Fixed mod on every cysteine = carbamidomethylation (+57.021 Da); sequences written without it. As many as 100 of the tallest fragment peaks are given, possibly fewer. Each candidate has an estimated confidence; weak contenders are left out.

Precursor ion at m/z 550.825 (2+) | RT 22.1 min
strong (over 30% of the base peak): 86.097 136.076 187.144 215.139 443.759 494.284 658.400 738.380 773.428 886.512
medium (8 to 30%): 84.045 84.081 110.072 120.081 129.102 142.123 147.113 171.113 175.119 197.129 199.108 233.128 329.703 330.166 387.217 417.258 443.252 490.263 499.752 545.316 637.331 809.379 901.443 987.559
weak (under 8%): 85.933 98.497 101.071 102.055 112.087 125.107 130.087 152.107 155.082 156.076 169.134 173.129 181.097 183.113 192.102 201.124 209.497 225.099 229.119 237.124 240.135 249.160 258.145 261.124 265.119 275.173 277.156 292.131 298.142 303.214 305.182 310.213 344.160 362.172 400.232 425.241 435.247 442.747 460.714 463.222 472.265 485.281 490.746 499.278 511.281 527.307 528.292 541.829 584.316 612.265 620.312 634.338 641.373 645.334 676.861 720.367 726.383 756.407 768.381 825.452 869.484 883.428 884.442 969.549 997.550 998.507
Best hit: LTLDLQNKR (99%)
Modifications: none; Molecular formula: C47H85N15O15; Calculated mass: 1099.6350 Da; Intensity explained: 61%; Backbone bonds with an ion: 8 of 8; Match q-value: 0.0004; Order not fixed by the main ion series: none
Fragment matches: 84.05 is Imm-Q-NH3 | 84.08 is Imm-K-NH3 | 86.10 is Imm-L/I | 101.07 is Imm-Q | 112.09 is Imm-R-NH3 | 175.12 is y1 | 187.14 is a2 | 197.13 is b2-H2O | 201.12 is int LD-CO | 215.14 is b2 | 229.12 is int LD | 303.21 is y2 | 310.21 is b3-H2O | 329.70 is y5(2+) | 330.17 is int TLD | 387.22 is y6(2+) | 400.23 is y3-NH3 | 417.26 is y3 | 425.24 is b4-H2O | 435.25 is y7-NH3(2+) | 443.25 is b4 | 443.76 is y7(2+) | 485.28 is y8-H2O(2+) | 494.28 is y8(2+) | 527.31 is y4-H2O | 528.29 is y4-NH3 | 545.32 is y4 | 641.37 is y5-NH3 | 658.40 is y5 | 756.41 is y6-NH3 | 773.43 is y6 | 869.48 is y7-NH3 | 886.51 is y7 | 969.55 is y8-H2O | 987.56 is y8

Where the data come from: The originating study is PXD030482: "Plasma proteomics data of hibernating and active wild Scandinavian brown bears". This one is from Ursus arctos arctos. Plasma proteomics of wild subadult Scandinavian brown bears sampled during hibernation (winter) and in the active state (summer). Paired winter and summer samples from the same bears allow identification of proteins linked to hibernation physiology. Experimental condition: material: blood plasma (EDTA); extract: 50K MWCO filter permeate. The peptides result from digestion with trypsin. Acquisition details: instrument Q Exactive HF, fragmentation HCD.